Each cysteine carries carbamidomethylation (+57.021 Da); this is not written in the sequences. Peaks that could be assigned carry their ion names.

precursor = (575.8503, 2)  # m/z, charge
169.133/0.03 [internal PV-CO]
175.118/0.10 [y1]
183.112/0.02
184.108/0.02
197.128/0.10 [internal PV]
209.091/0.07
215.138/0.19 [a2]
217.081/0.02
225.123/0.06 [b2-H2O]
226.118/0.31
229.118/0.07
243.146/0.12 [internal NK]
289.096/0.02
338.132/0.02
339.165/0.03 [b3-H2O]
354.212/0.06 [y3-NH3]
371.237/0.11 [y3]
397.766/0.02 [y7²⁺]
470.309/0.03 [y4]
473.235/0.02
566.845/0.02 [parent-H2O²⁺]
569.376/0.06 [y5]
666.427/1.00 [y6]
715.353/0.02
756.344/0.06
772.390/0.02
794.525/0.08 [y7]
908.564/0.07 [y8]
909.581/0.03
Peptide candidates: {"ELNKPVVPVR": 0.50, "EINKPVVPVR": 0.50}
Precursor neutral mass: 1149.686 Da

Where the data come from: Conditions of this sample: organism: Trichodesmium; material: colonies of mixed morphology; setting: open ocean surface, subtropical Atlantic; extract: SDS protein extract, tryptic digest. Digestion was done with trypsin. Analysis was carried out on Q Exactive HF.